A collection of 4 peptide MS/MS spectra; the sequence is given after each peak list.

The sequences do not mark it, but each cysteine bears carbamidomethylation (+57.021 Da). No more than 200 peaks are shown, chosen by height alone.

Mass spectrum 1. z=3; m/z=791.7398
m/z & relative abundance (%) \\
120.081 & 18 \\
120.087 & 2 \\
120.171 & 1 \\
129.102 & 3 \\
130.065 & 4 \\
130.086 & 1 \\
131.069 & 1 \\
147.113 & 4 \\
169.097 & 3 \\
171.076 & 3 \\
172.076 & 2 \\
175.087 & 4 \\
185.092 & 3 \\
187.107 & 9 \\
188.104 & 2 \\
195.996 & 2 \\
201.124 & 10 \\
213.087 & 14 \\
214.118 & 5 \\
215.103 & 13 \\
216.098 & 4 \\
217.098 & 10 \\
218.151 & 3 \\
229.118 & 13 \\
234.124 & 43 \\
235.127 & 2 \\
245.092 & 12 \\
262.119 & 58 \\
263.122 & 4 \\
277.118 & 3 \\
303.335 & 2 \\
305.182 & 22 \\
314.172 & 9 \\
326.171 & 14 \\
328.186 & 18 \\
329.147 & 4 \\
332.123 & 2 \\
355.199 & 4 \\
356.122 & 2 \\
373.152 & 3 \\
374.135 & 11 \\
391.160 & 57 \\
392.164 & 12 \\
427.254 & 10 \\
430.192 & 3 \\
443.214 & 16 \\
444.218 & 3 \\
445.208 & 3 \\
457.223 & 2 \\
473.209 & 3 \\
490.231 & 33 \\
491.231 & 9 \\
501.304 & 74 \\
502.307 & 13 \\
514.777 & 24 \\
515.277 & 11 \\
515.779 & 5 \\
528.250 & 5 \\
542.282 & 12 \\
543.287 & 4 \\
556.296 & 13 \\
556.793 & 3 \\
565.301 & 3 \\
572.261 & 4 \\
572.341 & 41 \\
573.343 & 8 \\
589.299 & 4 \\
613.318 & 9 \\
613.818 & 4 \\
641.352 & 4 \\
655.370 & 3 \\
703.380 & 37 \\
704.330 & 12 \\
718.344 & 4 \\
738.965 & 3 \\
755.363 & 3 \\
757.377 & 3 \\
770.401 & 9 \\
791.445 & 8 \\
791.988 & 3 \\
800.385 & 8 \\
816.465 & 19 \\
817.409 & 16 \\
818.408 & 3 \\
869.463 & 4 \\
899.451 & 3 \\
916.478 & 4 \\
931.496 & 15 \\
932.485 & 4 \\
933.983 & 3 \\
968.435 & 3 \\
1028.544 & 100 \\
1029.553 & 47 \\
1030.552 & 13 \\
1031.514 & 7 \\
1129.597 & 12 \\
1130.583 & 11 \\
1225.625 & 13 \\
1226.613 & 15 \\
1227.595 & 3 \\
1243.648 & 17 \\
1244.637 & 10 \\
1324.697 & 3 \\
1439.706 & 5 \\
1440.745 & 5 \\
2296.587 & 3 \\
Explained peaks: 1028.544 is y10; 501.304 is y5; 262.119 is b2; 391.160 is b3; 1029.553 is y10 isotope; 234.124 is a2; 572.341 is y6; 703.380 is y7; 490.231 is b4; 514.777 is y10++; 305.182 is y3; 816.465 is y8; 120.081 is Imm-F; 328.186 is internal EVV; 1243.648 is y12; 443.214 is internal EVVD; 817.409 is b7; 931.496 is y9; 1226.613 is b11-H2O; 213.087 is internal PD; 326.171 is internal PDL; 1030.552 is y10 2nd isotope; 1225.625 is y12-H2O; 229.118 is internal EV; 215.103 is internal VD; 502.307 is y5 isotope; 556.296 is y11-H2O++; 392.164 is b3 isotope; 704.330 is b6; 245.092 is b2-NH3; 1129.597 is y11; 515.277 is y10++ isotope; 374.135 is b3-NH3; 1130.583 is b10; 201.124 is y2-NH3; 427.254 is internal VVDL; 187.107 is internal VS; 613.318 is y12-H2O++; 491.231 is b4 isotope; 314.172 is internal VVD; 800.385 is b7-NH3; 573.343 is y6 isotope; 1031.514 is b9; 515.779 is y10++ 2nd isotope; 214.118 is internal VN; 528.250 is internal PDLMA; 355.199 is internal APVS; 916.478 is b8; 263.122 is b2 isotope; 216.098 is internal NT; 589.299 is b5; 613.818 is y12-H2O++ isotope; 329.147 is internal DVN; 147.113 is y1; 556.793 is y11-H2O++ isotope; 933.983 is y18-NH3++; 373.152 is b3-H2O; 277.118 is internal FE; 818.408 is b7 isotope; 169.097 is internal AP; 899.451 is b8-NH3; 1324.697 is y13-H2O; 473.209 is b4-NH3; 185.092 is internal PD-CO; 1227.595 is b11-NH3; 565.301 is y11++; 444.218 is internal EVVD isotope; 430.192 is internal DVNT; 218.151 is y2; 129.102 is y1-H2O; 235.127 is a2 isotope; 188.104 is internal NT-CO; 130.086 is y1-NH3
Proposed sequence: NFEVVDLVDVNTPDLMAPVSAK (high)
Mods: none
Protein match: Thioredoxin-interacting protein (TXNIP, Q9H3M7)
Species: Homo sapiens
Neutral mass: 2372.198 Da
Order not fixed by the main ion series: N1-F2, P18-V19

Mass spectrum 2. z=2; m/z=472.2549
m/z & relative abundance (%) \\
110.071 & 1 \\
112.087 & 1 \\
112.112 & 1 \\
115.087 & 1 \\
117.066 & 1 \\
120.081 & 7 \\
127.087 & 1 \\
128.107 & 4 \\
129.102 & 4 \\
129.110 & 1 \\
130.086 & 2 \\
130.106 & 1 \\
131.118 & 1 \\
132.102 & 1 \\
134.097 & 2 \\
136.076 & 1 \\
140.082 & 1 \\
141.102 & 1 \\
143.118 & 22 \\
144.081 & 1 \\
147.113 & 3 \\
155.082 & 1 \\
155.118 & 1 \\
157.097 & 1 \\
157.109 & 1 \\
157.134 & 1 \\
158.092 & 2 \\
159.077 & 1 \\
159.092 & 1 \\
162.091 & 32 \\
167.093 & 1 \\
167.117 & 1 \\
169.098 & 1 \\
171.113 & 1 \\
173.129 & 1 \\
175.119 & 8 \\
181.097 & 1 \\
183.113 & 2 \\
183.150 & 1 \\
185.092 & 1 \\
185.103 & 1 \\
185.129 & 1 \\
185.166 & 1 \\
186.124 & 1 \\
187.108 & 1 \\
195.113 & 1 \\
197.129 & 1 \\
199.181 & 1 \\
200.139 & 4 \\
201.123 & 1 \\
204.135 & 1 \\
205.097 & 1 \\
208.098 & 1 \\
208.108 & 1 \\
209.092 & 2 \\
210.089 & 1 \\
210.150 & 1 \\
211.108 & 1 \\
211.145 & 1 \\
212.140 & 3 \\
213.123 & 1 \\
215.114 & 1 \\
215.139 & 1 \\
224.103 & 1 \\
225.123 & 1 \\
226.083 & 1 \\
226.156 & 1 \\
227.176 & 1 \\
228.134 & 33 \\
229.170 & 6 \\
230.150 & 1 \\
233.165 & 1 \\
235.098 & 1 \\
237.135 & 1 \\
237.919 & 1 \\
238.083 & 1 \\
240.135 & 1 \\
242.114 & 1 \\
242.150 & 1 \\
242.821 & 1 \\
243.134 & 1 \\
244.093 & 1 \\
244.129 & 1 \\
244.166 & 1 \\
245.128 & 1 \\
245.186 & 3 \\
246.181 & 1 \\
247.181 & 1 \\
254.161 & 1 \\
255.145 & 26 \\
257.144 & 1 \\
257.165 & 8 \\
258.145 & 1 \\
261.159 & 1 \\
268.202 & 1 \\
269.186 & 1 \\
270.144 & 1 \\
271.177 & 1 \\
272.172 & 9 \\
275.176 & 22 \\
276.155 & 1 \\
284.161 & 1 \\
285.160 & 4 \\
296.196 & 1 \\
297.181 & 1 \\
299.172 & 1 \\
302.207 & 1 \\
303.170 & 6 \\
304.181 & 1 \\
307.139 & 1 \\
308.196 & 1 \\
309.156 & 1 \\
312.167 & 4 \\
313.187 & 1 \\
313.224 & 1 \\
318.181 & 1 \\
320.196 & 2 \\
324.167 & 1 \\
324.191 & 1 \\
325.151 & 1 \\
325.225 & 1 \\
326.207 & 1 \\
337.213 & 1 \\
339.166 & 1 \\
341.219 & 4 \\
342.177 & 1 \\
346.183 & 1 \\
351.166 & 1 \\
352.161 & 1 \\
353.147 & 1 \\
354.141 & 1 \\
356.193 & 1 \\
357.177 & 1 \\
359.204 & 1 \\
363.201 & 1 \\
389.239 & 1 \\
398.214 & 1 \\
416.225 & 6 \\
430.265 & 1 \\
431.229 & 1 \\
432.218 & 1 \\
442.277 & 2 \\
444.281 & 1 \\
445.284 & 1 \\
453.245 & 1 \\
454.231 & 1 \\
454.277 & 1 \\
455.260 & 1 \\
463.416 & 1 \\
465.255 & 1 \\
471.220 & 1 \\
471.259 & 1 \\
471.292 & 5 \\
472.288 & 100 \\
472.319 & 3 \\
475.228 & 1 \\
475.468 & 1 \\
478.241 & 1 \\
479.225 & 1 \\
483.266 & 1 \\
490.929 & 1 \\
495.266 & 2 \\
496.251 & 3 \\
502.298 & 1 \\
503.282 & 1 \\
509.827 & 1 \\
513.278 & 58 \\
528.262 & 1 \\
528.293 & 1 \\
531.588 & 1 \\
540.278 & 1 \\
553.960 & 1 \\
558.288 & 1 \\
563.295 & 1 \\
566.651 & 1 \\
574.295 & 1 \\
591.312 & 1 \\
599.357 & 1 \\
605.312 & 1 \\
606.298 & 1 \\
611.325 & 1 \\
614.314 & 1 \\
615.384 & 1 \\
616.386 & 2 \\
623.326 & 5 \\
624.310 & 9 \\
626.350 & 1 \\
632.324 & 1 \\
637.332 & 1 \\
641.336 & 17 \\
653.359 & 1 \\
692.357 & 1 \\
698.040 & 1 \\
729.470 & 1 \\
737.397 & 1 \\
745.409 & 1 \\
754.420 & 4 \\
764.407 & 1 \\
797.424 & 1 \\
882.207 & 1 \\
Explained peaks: 513.278 is y5; 162.091 is a1; 255.145 is y2-NH3; 275.176 is a2; 641.336 is y6; 624.310 is y6-NH3; 272.172 is y2; 175.119 is y1; 120.081 is Imm-F; 416.225 is y4; 303.170 is b2; 623.326 is y6-H2O; 312.167 is y6-H2O++; 285.160 is b2-H2O; 754.420 is y7; 496.251 is y5-NH3; 495.266 is y5-H2O; 158.092 is y1-NH3; 242.150 is internal LQ; 342.177 is y3-NH3; 257.144 is y5++; 112.087 is Imm-R-NH3; 242.114 is internal PGS; 431.229 is b3; 339.166 is internal PGSP; 359.204 is y3; 157.109 is y1-H2O; 398.214 is y4-H2O; 155.082 is internal PG; 127.087 is internal PG-CO; 185.092 is internal SP; 157.097 is internal SP-CO; 254.161 is y2-H2O; 737.397 is y7-NH3; 224.103 is internal PGS-H2O
Proposed sequence: [Acetyl]-FLQPGSPR (high)
Mods: acetylation on the N-terminus
Neutral mass: 942.495 Da
Order not fixed by the main ion series: none

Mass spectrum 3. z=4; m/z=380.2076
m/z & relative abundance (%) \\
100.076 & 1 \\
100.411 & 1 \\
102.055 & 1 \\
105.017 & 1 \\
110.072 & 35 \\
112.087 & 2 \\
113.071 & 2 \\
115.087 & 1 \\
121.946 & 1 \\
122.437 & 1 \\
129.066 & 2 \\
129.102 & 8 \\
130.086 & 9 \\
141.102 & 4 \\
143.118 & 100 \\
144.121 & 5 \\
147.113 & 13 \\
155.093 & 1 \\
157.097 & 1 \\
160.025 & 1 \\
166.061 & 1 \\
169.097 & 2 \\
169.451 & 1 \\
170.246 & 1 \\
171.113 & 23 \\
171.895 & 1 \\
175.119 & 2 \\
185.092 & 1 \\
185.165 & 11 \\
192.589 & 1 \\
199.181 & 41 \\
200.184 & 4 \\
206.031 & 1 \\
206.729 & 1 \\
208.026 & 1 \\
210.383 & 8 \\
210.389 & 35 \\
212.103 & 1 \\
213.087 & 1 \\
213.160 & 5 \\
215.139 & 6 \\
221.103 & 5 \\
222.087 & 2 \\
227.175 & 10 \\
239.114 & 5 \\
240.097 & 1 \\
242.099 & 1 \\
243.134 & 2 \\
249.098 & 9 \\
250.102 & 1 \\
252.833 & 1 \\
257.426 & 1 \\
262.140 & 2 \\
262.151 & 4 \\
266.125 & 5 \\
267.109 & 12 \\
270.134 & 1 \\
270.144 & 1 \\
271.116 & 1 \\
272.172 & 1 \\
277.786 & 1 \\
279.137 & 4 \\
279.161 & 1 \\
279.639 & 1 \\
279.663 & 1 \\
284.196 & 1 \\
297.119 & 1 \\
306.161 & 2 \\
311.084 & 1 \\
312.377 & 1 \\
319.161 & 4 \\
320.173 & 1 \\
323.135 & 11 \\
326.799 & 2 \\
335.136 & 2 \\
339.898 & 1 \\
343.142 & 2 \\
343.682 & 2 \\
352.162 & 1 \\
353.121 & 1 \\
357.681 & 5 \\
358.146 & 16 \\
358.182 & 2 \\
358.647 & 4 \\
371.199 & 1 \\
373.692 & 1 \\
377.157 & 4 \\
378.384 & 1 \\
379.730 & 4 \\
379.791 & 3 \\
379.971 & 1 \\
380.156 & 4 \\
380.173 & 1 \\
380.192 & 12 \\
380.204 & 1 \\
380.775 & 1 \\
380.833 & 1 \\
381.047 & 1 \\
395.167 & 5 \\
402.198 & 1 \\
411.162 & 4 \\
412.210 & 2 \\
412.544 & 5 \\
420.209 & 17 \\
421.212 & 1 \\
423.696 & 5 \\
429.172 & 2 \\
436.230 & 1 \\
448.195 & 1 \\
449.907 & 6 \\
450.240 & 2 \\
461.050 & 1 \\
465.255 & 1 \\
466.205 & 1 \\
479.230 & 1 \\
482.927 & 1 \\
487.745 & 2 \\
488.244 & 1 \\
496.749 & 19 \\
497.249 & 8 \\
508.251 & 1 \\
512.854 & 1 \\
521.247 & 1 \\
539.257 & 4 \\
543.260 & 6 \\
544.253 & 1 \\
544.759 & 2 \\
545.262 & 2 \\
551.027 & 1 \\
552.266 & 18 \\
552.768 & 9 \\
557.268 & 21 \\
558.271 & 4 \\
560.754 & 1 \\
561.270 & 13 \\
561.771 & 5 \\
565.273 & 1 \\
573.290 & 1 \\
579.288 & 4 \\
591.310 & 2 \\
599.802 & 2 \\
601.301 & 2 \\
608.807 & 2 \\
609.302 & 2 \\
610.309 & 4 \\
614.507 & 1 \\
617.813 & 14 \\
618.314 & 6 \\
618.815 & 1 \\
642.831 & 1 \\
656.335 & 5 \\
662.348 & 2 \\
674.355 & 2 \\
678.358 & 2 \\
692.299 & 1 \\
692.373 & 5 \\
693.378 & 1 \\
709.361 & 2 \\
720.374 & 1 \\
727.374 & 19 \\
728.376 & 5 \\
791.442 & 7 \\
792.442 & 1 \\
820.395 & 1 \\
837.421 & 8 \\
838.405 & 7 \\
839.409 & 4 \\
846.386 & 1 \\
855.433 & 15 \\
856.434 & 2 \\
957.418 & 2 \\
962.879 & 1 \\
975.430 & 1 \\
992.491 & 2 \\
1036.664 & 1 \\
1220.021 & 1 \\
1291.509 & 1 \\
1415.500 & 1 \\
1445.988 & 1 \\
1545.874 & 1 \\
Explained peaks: 143.118 is a2; 199.181 is internal LL-CO; 110.072 is Imm-H; 171.113 is b2; 557.268 is y5; 496.749 is y9++; 727.374 is y7; 552.266 is y10-H2O++; 420.209 is y4; 855.433 is y8; 617.813 is y11++; 147.113 is y1; 561.270 is y10++; 267.109 is internal EH; 380.192 is internal LEH; 185.165 is internal VL-CO; 227.175 is internal LL; 249.098 is internal EH-H2O; 552.768 is y10-H2O++ isotope; 130.086 is y1-NH3; 129.102 is y1-H2O; 837.421 is y8-H2O; 497.249 is y9++ isotope; 791.442 is b7; 838.405 is y8-NH3; 449.907 is y12+++; 618.314 is y11++ isotope; 215.139 is internal LE-CO; 656.335 is y6; 395.167 is internal EHQ; 213.160 is internal VL; 221.103 is internal HT-H2O; 144.121 is a2 isotope; 561.771 is y10++ isotope; 266.125 is internal HQ; 239.114 is internal HT; 728.376 is y7 isotope; 377.157 is internal EHQ-H2O; 319.161 is y3; 200.184 is internal LL-CO isotope; 279.137 is y5++; 539.257 is y5-H2O; 411.162 is internal HTGD; 839.409 is y8-NH3 isotope; 558.271 is y5 isotope; 674.355 is y12++; 450.240 is y12+++ isotope; 243.134 is internal LE; 856.434 is y8 isotope; 487.745 is y9-H2O++; 608.807 is y11-H2O++; 262.140 is y2; 709.361 is y7-H2O; 412.210 is y11+++; 992.491 is y9; 421.212 is y4 isotope; 402.198 is y4-H2O; 436.230 is internal HQAV; 250.102 is internal EH-H2O isotope; 102.055 is Imm-E; 488.244 is y9-H2O++ isotope; 508.251 is internal LEHQ; 618.815 is y11++ 2nd isotope; 792.442 is b7 isotope; 279.639 is y5++ isotope; 466.205 is internal EHQA; 270.134 is y5-H2O++; 482.927 is y13+++; 284.196 is b3
Proposed sequence: AVLLEHQAVHTGDK (high)
Mods: none
Protein match: Myeloid zinc finger 1 (MZF1, P28698)
Species: Homo sapiens
Neutral mass: 1516.801 Da
Order not fixed by the main ion series: none

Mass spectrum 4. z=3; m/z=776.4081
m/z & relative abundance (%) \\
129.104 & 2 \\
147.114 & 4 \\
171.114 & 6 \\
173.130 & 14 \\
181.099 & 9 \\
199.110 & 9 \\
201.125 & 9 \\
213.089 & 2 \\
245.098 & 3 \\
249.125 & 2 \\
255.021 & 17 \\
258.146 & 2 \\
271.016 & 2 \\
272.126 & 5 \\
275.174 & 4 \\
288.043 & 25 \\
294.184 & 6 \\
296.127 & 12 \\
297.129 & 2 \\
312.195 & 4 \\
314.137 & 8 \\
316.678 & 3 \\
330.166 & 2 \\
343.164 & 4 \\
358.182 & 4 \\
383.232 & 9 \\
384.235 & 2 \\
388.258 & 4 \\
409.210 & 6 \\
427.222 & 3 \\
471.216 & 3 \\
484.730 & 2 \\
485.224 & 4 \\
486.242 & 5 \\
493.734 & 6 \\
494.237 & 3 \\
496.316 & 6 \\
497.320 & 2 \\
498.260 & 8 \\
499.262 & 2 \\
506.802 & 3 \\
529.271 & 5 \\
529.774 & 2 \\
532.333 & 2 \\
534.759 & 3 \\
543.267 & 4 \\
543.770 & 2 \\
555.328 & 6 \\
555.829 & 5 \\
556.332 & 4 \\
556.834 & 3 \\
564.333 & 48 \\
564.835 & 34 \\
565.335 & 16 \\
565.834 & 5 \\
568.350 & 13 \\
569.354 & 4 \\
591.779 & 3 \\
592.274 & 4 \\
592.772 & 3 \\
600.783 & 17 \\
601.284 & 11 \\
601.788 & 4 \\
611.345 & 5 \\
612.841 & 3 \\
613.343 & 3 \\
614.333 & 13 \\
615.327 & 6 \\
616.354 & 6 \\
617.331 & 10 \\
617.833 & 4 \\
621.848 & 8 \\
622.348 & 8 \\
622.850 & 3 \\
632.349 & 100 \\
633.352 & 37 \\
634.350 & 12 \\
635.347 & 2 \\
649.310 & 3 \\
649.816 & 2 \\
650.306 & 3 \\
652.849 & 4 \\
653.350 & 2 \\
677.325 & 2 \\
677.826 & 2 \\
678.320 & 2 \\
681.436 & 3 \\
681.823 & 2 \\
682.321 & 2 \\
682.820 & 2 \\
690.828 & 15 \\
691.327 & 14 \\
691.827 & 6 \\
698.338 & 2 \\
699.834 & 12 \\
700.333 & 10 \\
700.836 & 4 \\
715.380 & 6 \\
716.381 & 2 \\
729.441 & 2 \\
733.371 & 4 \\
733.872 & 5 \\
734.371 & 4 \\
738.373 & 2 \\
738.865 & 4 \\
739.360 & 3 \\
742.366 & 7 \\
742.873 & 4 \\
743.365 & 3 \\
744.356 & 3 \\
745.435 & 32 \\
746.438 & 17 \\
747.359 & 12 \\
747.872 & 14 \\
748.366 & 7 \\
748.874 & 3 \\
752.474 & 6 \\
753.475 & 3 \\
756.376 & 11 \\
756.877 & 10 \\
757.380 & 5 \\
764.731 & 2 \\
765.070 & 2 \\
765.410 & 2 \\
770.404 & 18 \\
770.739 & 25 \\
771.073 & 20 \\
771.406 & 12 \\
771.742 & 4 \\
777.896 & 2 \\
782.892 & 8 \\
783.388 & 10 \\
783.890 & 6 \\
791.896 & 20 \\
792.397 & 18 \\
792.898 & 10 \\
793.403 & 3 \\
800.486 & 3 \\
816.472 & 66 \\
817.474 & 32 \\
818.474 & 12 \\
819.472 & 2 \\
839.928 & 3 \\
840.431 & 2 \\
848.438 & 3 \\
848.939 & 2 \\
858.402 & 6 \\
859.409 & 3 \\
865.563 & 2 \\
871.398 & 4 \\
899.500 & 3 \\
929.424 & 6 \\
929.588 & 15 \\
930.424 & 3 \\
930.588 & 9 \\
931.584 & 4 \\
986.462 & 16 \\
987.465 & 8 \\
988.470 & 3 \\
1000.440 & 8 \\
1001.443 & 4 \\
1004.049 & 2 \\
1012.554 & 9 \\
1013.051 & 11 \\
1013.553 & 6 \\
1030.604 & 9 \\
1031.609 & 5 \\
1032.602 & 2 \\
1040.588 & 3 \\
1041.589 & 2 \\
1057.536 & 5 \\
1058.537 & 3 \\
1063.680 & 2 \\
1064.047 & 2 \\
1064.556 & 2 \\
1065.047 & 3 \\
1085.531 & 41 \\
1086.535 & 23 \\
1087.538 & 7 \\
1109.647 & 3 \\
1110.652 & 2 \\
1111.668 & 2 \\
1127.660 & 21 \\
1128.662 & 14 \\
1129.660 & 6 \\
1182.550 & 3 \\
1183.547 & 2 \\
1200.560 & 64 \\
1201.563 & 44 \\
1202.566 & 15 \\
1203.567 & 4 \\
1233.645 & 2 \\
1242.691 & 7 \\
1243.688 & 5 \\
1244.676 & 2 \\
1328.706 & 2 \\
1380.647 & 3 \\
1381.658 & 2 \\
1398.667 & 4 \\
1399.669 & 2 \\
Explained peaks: 632.349 is y5; 816.472 is y7; 1200.560 is b11; 564.333 is y10++; 1201.563 is b11 isotope; 1085.531 is b10; 633.352 is y5 isotope; 564.835 is y10++ isotope; 745.435 is y6; 817.474 is y7 isotope; 770.739 is prec-H2O+++ isotope; 1086.535 is b10 isotope; 1127.660 is y10; 771.073 is prec-H2O+++ 2nd isotope; 791.896 is b15++; 792.397 is b15++ isotope; 770.404 is prec-H2O+++; 600.783 is b11++; 746.438 is y6 isotope; 565.335 is y10++ 2nd isotope; 986.462 is b9; 690.828 is b13-H2O++; 1202.566 is b11 2nd isotope; 1128.662 is y10 isotope; 691.327 is b13-H2O++ isotope; 173.130 is a2; 568.350 is y5-CH4SO; 699.834 is b13++; 296.127 is internal DPT-H2O; 634.350 is y5 2nd isotope; 818.474 is y7 2nd isotope; 771.406 is prec-H2O+++ 3rd isotope; 756.376 is b14++; 601.284 is b11++ isotope; 756.877 is b14++ isotope; 783.388 is b15-NH3++; 700.333 is b13++ isotope; 792.898 is b15++ 2nd isotope; 383.232 is internal PTLA; 181.099 is internal PT-H2O; 199.110 is internal PT; 201.125 is b2; 1030.604 is y9; 782.892 is b15-H2O++; 987.465 is b9 isotope; 621.848 is y11++; 314.137 is internal DPT; 622.348 is y11++ isotope; 1242.691 is y11; 1087.538 is b10 2nd isotope; 858.402 is b7; 1129.660 is y10 2nd isotope; 752.474 is y7-CH4SO; 783.890 is b15-NH3++ isotope; 615.327 is y5-NH3; 294.184 is internal PTL-H2O; 555.328 is y10-H2O++; 496.316 is internal PTLAI; 691.827 is b13-H2O++ 2nd isotope; 171.114 is internal PT-CO; 493.734 is b9++; 1031.609 is y9 isotope; 1243.688 is y11 isotope; 272.126 is internal GVD; 757.380 is b14++ 2nd isotope; 555.829 is y10-H2O++ isotope; 565.834 is y10++ 3rd isotope; 486.242 is internal PM[Oxidation]IQ; 1057.536 is a10; 312.195 is internal PTL; 601.788 is b11++ 2nd isotope; 358.182 is internal IPM[Oxidation]; 388.258 is y3; 543.267 is b10++; 275.174 is y2; 343.164 is internal AGVD; 556.332 is y10-H2O++ 2nd isotope; 592.274 is b11-NH3++; 147.114 is y1; 700.836 is b13++ 2nd isotope; 1398.667 is b13; 569.354 is y5-CH4SO isotope; 1203.567 is b11 3rd isotope; 485.224 is b9-NH3++; 494.237 is b9++ isotope; 681.436 is y6-CH4SO; 613.343 is y11-H2O++ isotope; 245.098 is internal PM[Oxidation]; 744.356 is b6; 1109.647 is y10-H2O; 793.403 is b15++ 3rd isotope; 316.678 is y5++; 988.470 is b9 2nd isotope; 591.779 is b11-H2O++; 839.928 is b16-NH3++; 1380.647 is b13-H2O; 1182.550 is b11-H2O; 427.222 is internal DPTL; 612.841 is y11-H2O++; 592.772 is b11-NH3++ isotope; 859.409 is b7 isotope; 622.850 is y11++ 2nd isotope; 649.310 is b12++; 506.802 is y9-H2O++; 1058.537 is a10 isotope; 753.475 is y7-CH4SO isotope; 556.834 is y10-H2O++ 3rd isotope; 848.438 is b16++; 534.759 is b10-NH3++; 848.939 is b16++ isotope; 129.104 is y1-H2O; 1399.669 is b13 isotope; 484.730 is b9-H2O++; 635.347 is y5 3rd isotope; 1183.547 is b11-H2O isotope; 543.770 is b10++ isotope; 819.472 is y7 3rd isotope; 297.129 is internal DPT-H2O isotope; 384.235 is internal PTLA isotope; 1381.658 is b13-H2O isotope; 649.816 is b12++ isotope; 865.563 is y8-CH4SO; 840.431 is b16-NH3++ isotope; 1064.047 is y19++; 258.146 is y2-NH3; 213.089 is internal DP; 330.166 is b3; 1064.556 is y19++ isotope; 532.333 is y10-CH4SO++; 1110.652 is y10-H2O isotope; 497.320 is internal PTLAI isotope
Proposed sequence: SLEERENAGVDPTLAIPM[Oxidation]IQK (high)
Mods: oxidation on M18
Protein match: G-patch domain and KOW motifs-containing protein (GPKOW, Q92917)
Species: Homo sapiens
Neutral mass: 2326.202 Da
Order not fixed by the main ion series: S1-L2, E4-E6, A8-G9, P17-M18

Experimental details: Species of origin: Homo sapiens. The proteins underwent trypsin digestion. These are HCD spectra.